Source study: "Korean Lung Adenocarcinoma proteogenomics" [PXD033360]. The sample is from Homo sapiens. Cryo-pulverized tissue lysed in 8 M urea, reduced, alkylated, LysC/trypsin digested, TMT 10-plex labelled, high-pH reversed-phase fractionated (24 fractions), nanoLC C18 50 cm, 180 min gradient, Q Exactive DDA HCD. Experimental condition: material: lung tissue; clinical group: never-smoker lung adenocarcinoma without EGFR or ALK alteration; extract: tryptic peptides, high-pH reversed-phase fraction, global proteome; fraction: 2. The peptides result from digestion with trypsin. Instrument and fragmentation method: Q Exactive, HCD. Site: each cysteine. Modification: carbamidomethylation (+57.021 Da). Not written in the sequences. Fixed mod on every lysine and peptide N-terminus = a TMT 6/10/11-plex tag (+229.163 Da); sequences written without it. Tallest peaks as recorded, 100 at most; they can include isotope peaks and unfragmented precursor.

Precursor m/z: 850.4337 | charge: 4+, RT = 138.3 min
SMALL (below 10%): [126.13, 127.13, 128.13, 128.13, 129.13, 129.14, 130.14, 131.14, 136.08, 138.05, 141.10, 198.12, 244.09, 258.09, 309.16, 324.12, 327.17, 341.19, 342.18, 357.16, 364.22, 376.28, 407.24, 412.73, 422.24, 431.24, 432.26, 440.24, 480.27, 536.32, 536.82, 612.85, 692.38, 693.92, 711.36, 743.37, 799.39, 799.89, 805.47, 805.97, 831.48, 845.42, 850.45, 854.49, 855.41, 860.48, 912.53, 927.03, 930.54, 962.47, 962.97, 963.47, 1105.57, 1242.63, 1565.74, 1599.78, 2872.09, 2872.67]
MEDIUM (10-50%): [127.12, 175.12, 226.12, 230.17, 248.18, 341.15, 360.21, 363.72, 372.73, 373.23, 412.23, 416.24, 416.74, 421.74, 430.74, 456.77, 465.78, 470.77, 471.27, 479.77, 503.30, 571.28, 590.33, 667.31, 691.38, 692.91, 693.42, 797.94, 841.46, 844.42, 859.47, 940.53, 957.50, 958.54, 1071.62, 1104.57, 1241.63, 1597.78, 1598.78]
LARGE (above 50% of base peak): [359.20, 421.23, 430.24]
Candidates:
  TTASM[Oxidation]VSVLPQDPTQPCVHFLTATPDPSR - 90%
Molecular formula: C144[13C]4H237N38[15N]O48S2
Calculated mass: 3397.6849 Da
Precursor mass error: +6.1 ppm
From protein: Secernin-2 (SCRN2, Q96FV2)
Protein's organism: Homo sapiens
Residues whose order the peaks leave open: T1-T2, M5-D12, P13-Q15, P16-V18, A23-T24, P25-D26, P27-S28
Annotated peaks: y3+ (359.20); internal PQD (341.15); y14+ (1597.78); y14+ iso1 (1598.78); y11+ (1241.63); b3+ (503.30); whole tag (230.17); y10+ (1104.57); y8+ (844.42); y1+ (175.12); y5+ (571.28); y9+ (957.50); b7-CH4SO+ (859.47); b9-CH4SO+ (1071.62); b4+ (590.33); internal PQDPTQ (667.31); y3+ iso1 (360.21); reporter (127.12); b8-CH4SO+ (958.54); y14+ iso2 (1599.78); y14++ iso1 (799.89); internal PTQ-H2O (309.16); y10+ iso1 (1105.57); y17++ iso1 (962.97); reporter (128.13); reporter (128.13); y11+ iso1 (1242.63); reporter (130.14); y14++ (799.39); reporter (127.13); reporter (129.13); b2+ (432.26); y3-H2O+ (341.19); y17++ (962.47); b7-CH4SO+ iso1 (860.48); y7+ (743.37); internal PCV (357.16); reporter (126.13); y8+ iso1 (845.42); y17++ iso2 (963.47); reporter (129.14); y3-NH3+ (342.18); reporter (131.14); internal PTQ (327.17)